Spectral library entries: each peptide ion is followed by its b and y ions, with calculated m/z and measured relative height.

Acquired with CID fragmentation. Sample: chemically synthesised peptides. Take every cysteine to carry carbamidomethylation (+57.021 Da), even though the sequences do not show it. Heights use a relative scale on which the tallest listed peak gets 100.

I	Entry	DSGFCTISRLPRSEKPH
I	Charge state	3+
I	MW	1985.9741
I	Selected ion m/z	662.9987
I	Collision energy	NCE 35
peak_mz | RelativeIntensity | Ion
--- | --- | ---
191.116 | 1 | y3 2+
203.066 | 1 | b2
253.130 | 5 | y2
260.088 | 1 | b3
299.153 | 1 | y5 2+
377.204 | 1 | y6 2+
381.224 | 1 | y3
407.156 | 1 | b4
482.272 | 1 | y8 2+
510.267 | 1 | y4
512.729 | 1 | b9 2+
560.323 | 2 | y9 2+
567.187 | 3 | b5
569.271 | 2 | b10 2+
597.299 | 3 | y5
603.839 | 3 | y10 2+
617.798 | 36 | b11 2+
660.381 | 1 | y11 2+
668.234 | 1 | b6
695.848 | 2 | b12 2+
710.905 | 3 | y12 2+
739.364 | 2 | b13 2+
753.400 | 1 | y6
781.319 | 2 | b7
790.920 | 11 | y13 2+
803.886 | 8 | b14 2+
850.453 | 4 | y7
864.454 | 4 | y14 2+
867.933 | 100 | b15 2+
868.351 | 100 | b8
892.965 | 5 | y15 2+
916.460 | 14 | b16 2+
936.481 | 1 | y16 2+
963.537 | 1 | y8
1024.452 | 1 | b9
1119.638 | 1 | y9
1137.536 | 1 | b10
1206.670 | 1 | y10
1234.589 | 1 | b11
1390.690 | 1 | b12
1477.722 | 1 | b13
1606.764 | 1 | b14
1727.901 | 1 | y14

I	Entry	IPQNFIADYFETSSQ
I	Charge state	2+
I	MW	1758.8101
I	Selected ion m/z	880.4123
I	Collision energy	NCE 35
peak_mz | RelativeIntensity | Ion
--- | --- | ---
321.140 | 15 | y3
339.203 | 1 | b3
422.188 | 30 | y4
453.246 | 3 | b4
551.231 | 35 | y5
600.314 | 23 | b5
698.299 | 89 | y6
713.398 | 69 | b6
784.435 | 59 | b7
861.362 | 38 | y7
899.462 | 40 | b8
976.389 | 43 | y8
1047.427 | 74 | y9
1062.526 | 100 | b9
1160.511 | 22 | y10
1209.594 | 73 | b10
1307.579 | 5 | y11
1338.636 | 84 | b11
1421.622 | 11 | y12
1439.684 | 62 | b12
1526.716 | 50 | b13
1549.681 | 1 | y13
1613.748 | 36 | b14

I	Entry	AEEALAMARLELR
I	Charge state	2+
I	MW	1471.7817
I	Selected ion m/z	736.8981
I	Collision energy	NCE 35
peak_mz | RelativeIntensity | Ion
--- | --- | ---
288.203 | 61 | y2
330.130 | 5 | b3
379.238 | 2 | y6 2+
401.167 | 6 | b4
417.246 | 5 | y3
444.758 | 1 | y7 2+
472.237 | 4 | b9 2+
480.276 | 4 | y8 2+
514.251 | 5 | b5
530.330 | 9 | y4
536.818 | 5 | y9 2+
572.337 | 44 | y10 2+
585.288 | 7 | b6
636.858 | 67 | y11 2+
686.431 | 10 | y5
701.380 | 15 | y12 2+
716.328 | 12 | b7
757.468 | 3 | y6
888.508 | 5 | y7
943.467 | 25 | b9
959.545 | 5 | y8
1056.551 | 9 | b10
1072.630 | 2 | y9
1143.667 | 1 | y10
1185.593 | 100 | b11
1272.709 | 1 | y11
1298.677 | 18 | b12

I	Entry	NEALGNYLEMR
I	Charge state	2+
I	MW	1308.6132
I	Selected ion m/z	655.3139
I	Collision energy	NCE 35
peak_mz | RelativeIntensity | Ion
--- | --- | ---
244.093 | 21 | b2
306.159 | 8 | y2
315.130 | 38 | b3
356.178 | 1 | y5 2+
413.200 | 1 | y6 2+
428.214 | 19 | b4
435.202 | 19 | y3
441.711 | 1 | y7 2+
485.235 | 3 | b5
498.253 | 1 | y8 2+
533.771 | 3 | y9 2+
548.286 | 12 | y4
598.292 | 3 | y10 2+
599.278 | 3 | b6
711.349 | 10 | y5
762.342 | 5 | b7
825.392 | 12 | y6
875.426 | 5 | b8
882.414 | 100 | y7
995.498 | 37 | y8
1004.468 | 4 | b9
1066.535 | 33 | y9
1135.509 | 2 | b10
1195.578 | 1 | y10

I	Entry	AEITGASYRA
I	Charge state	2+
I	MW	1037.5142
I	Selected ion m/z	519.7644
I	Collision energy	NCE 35
peak_mz | RelativeIntensity | Ion
--- | --- | ---
201.087 | 30 | b2
246.156 | 13 | y2
284.148 | 1 | y5 2+
312.659 | 1 | y6 2+
314.171 | 25 | b3
363.182 | 2 | y7 2+
409.219 | 31 | y3
415.219 | 41 | b4
419.725 | 61 | y8 2+
472.240 | 13 | b5
475.241 | 72 | b9 2+
484.246 | 5 | y9 2+
496.251 | 49 | y4
543.277 | 21 | b6
567.289 | 27 | y5
624.310 | 80 | y6
630.309 | 16 | b7
725.358 | 100 | y7
793.373 | 10 | b8
838.442 | 52 | y8
949.474 | 1 | b9
967.484 | 1 | y9

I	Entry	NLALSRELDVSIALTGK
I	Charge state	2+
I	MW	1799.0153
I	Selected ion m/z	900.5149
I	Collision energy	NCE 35
peak_mz | RelativeIntensity | Ion
--- | --- | ---
299.171 | 3 | b3
305.182 | 15 | y3
412.255 | 2 | b4
418.266 | 10 | y4
449.261 | 1 | b8 2+
452.261 | 1 | y9 2+
489.303 | 18 | y5
499.287 | 2 | b5
506.775 | 2 | b9 2+
556.309 | 4 | b10 2+
573.324 | 1 | y11 2+
599.825 | 5 | b11 2+
602.387 | 6 | y6
651.375 | 1 | y12 2+
655.389 | 5 | b6
656.367 | 4 | b12 2+
689.419 | 24 | y7
691.886 | 7 | b13 2+
694.891 | 1 | y13 2+
748.428 | 2 | b14 2+
751.433 | 3 | y14 2+
784.431 | 9 | b7
786.951 | 5 | y15 2+
788.488 | 68 | y8
798.951 | 6 | b15 2+
827.462 | 2 | b16 2+
843.493 | 3 | y16 2+
897.515 | 1 | b8
903.515 | 1 | y9
1012.542 | 100 | b9
1016.599 | 4 | y10
1111.611 | 34 | b10
1145.641 | 4 | y11
1198.643 | 17 | b11
1301.742 | 1 | y12
1311.727 | 27 | b12
1382.764 | 31 | b13
1388.774 | 3 | y13
1495.848 | 29 | b14
1501.858 | 2 | y14
1572.896 | 1 | y15
1596.896 | 13 | b15
1653.917 | 5 | b16

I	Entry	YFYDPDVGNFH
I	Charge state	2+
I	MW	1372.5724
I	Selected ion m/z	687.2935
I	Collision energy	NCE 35
peak_mz | RelativeIntensity | Ion
--- | --- | ---
303.145 | 1 | y2
311.139 | 44 | b2
393.182 | 6 | y7 2+
417.188 | 1 | y3
450.696 | 1 | y8 2+
474.202 | 30 | b3
474.210 | 30 | y4
532.228 | 5 | y9 2+
573.278 | 10 | y5
589.229 | 51 | b4
605.762 | 6 | y10 2+
785.358 | 100 | y7
801.309 | 4 | b6
900.377 | 54 | b7
900.385 | 54 | y8
957.399 | 1 | b8
1063.448 | 91 | y9
1071.442 | 1 | b9
1210.516 | 2 | y10
1218.510 | 2 | b10

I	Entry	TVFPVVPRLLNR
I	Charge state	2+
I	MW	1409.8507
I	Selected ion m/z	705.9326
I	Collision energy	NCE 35
peak_mz | RelativeIntensity | Ion
--- | --- | ---
201.123 | 4 | b2
289.162 | 2 | y2
348.192 | 4 | b3
402.246 | 5 | y3
434.280 | 13 | y7 2+
445.245 | 8 | b4
483.814 | 2 | y8 2+
505.313 | 10 | b9 2+
515.330 | 9 | y4
532.340 | 100 | y9 2+
544.313 | 6 | b5
561.855 | 11 | b10 2+
605.875 | 93 | y10 2+
618.877 | 7 | b11 2+
643.381 | 6 | b6
671.431 | 20 | y5
768.484 | 19 | y6
867.552 | 11 | y7
896.535 | 2 | b8
966.621 | 3 | y8
1009.619 | 3 | b9
1063.673 | 19 | y9
1122.703 | 6 | b10
1210.742 | 5 | y10
1236.746 | 29 | b11

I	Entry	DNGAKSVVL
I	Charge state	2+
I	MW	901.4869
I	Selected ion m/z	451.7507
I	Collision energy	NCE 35
peak_mz | RelativeIntensity | Ion
--- | --- | ---
132.102 | 14 | y1
230.077 | 10 | b2
231.170 | 16 | y2
273.186 | 1 | y5 2+
287.099 | 2 | b3
287.135 | 2 | b6 2+
308.705 | 1 | y6 2+
330.239 | 1 | y3
336.669 | 1 | b7 2+
337.216 | 6 | y7 2+
358.136 | 6 | b4
386.203 | 36 | b8 2+
394.237 | 2 | y8 2+
417.271 | 2 | y4
486.231 | 2 | b5
545.366 | 7 | y5
573.263 | 1 | b6
616.403 | 3 | y6
672.331 | 27 | b7
673.424 | 32 | y7
771.400 | 100 | b8
787.467 | 1 | y8

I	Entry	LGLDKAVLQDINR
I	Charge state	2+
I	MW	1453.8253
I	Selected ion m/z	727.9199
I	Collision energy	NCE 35
peak_mz | RelativeIntensity | Ion
--- | --- | ---
284.197 | 2 | b3
289.162 | 3 | y2
349.216 | 1 | b7 2+
399.224 | 22 | b4
402.246 | 28 | y3
405.758 | 1 | b8 2+
429.246 | 1 | y7 2+
517.273 | 24 | y4
527.301 | 20 | b10 2+
527.319 | 20 | b5
528.812 | 28 | y9 2+
586.325 | 17 | y10 2+
598.356 | 30 | b6
642.867 | 16 | y11 2+
645.331 | 42 | y5
671.378 | 18 | y12 2+
697.424 | 47 | b7
758.416 | 82 | y6
810.508 | 24 | b8
857.484 | 77 | y7
928.521 | 100 | y8
938.567 | 15 | b9
1053.594 | 26 | b10
1056.616 | 17 | y9
1166.678 | 5 | b11
1171.643 | 8 | y10
1280.721 | 5 | b12
1284.727 | 1 | y11
1341.749 | 1 | y12

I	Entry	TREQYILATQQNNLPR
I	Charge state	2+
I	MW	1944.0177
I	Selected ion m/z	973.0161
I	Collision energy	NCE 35
peak_mz | RelativeIntensity | Ion
--- | --- | ---
272.172 | 3 | y2
385.256 | 9 | y3
387.199 | 12 | b3
488.267 | 4 | b8 2+
499.299 | 12 | y4
515.257 | 9 | b4
521.275 | 1 | y9 2+
613.342 | 16 | y5
634.359 | 4 | y11 2+
666.849 | 3 | b11 2+
678.321 | 19 | b5
715.891 | 2 | y12 2+
723.870 | 8 | b12 2+
741.400 | 20 | y6
779.920 | 1 | y13 2+
780.892 | 5 | b13 2+
791.405 | 35 | b6
837.434 | 7 | b14 2+
844.442 | 2 | y14 2+
869.459 | 31 | y7
885.960 | 2 | b15 2+
904.489 | 51 | b7
922.492 | 23 | y15 2+
970.506 | 1 | y8
975.526 | 11 | b8
1041.544 | 90 | y9
1076.573 | 16 | b9
1154.628 | 100 | y10
1204.632 | 18 | b10
1267.712 | 52 | y11
1332.691 | 14 | b11
1430.775 | 39 | y12
1446.734 | 15 | b12
1558.834 | 23 | y13
1560.776 | 21 | b13
1673.861 | 38 | b14
1687.876 | 33 | y14
1770.913 | 7 | b15
1843.977 | 1 | y15

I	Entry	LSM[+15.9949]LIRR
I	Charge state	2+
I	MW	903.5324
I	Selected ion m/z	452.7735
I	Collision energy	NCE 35
peak_mz | RelativeIntensity | Ion
--- | --- | ---
175.119 | 12 | y1
201.123 | 16 | b2
279.198 | 1 | y4 2+
331.220 | 10 | y2
348.159 | 2 | b3
352.715 | 3 | y5 2+
365.718 | 4 | b6 2+
396.231 | 6 | y6 2+
444.304 | 57 | y3
461.243 | 5 | b4
557.388 | 1 | y4
574.327 | 2 | b5
704.424 | 100 | y5
730.428 | 9 | b6
791.456 | 2 | y6

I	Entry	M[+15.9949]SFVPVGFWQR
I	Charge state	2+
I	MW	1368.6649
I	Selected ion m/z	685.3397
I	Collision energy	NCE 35
peak_mz | RelativeIntensity | Ion
--- | --- | ---
235.075 | 8 | b2
303.178 | 1 | y2
347.177 | 1 | y5 2+
382.143 | 18 | b3
445.238 | 2 | y7 2+
481.212 | 32 | b4
489.257 | 6 | y3
494.772 | 1 | y8 2+
568.306 | 1 | y9 2+
578.264 | 1 | b5
636.325 | 2 | y4
677.333 | 8 | b6
693.347 | 8 | y5
734.354 | 1 | b7
792.415 | 1 | y6
881.423 | 5 | b8
889.468 | 100 | y7
988.536 | 13 | y8
1067.502 | 1 | b9
1135.605 | 3 | y9
1195.560 | 2 | b10
1222.637 | 1 | y10

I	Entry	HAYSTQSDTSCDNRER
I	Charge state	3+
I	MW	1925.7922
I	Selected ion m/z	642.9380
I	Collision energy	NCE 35
peak_mz | RelativeIntensity | Ion
--- | --- | ---
209.103 | 10 | b2
280.627 | 1 | b5 2+
287.656 | 13 | y4 2+
304.162 | 1 | y2
345.170 | 1 | y5 2+
372.167 | 1 | b3
388.172 | 1 | b7 2+
425.185 | 1 | y6 2+
445.686 | 1 | b8 2+
459.199 | 1 | b4
460.263 | 1 | y3
468.701 | 1 | y7 2+
496.209 | 1 | b9 2+
519.225 | 27 | y8 2+
539.725 | 1 | b10 2+
560.246 | 1 | b5
574.306 | 7 | y4
576.739 | 1 | y9 2+
619.741 | 2 | b11 2+
677.254 | 1 | b12 2+
684.284 | 2 | y11 2+
688.305 | 1 | b6
689.333 | 1 | y5
734.808 | 4 | y12 2+
775.337 | 1 | b7
778.324 | 23 | y13 2+
812.326 | 2 | b14 2+
859.855 | 100 | y14 2+
876.848 | 7 | b15 2+
890.364 | 8 | b8
895.374 | 42 | y15 2+
936.395 | 1 | y7
991.412 | 1 | b9
1037.443 | 2 | y8
1078.444 | 1 | b10
1152.470 | 1 | y9
1238.474 | 1 | b11
1239.502 | 1 | y10
1353.501 | 5 | b12